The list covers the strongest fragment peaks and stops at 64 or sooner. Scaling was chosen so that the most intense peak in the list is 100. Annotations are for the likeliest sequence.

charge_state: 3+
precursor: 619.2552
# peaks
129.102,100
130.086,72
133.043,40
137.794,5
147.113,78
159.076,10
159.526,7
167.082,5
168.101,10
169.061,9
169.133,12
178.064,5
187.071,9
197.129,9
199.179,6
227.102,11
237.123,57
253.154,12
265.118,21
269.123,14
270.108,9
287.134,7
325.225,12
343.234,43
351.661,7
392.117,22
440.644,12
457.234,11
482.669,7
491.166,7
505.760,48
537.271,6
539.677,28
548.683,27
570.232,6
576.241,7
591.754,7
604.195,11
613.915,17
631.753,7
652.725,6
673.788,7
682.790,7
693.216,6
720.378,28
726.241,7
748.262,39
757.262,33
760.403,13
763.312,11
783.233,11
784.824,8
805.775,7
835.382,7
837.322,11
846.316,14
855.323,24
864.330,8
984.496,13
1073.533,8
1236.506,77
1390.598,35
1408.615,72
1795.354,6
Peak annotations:
mz,ion
147.113,y1 +K
343.234,y3 +PV
760.403,y6 +EC(+57.02)K
1073.533,y9 +PTD
537.271,y9 2+
1408.615,y12 +PE(+37.95)A
784.824,y13 2+ +C(+57.02)
576.241,y15 3+ +GT
187.071,b2 +EG
783.233,b7
757.262,b13 2+
855.323,b15 2+ +PV
129.102,y1-H2O
130.086,y1-NH3
325.225,y3-H2O
1390.598,y12-H2O
169.061,b2-H2O
270.108,b3-H2O
748.262,b13-H2O 2+
846.316,b15-H2O 2+
159.076,a2
133.043,immonium C(cam)
Peptide call: EGTC(+57.02)PEAPTDEC(+57.02)KPVK and a calcium ion in place of two protons (+37.947 Da), position not fixed by the fragments
Reliability: weak
Could also be: -

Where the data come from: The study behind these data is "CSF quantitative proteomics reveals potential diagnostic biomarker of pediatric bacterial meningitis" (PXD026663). The sample originates from Homo sapiens. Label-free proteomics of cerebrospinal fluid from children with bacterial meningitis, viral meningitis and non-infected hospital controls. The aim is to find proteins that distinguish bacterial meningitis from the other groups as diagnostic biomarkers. Conditions of this sample: material: cerebrospinal fluid. Digestion: trypsin. Instrument: Q Exactive. Processing: isotope clusters collapsed and converted to charge 1; other peaks left as measured.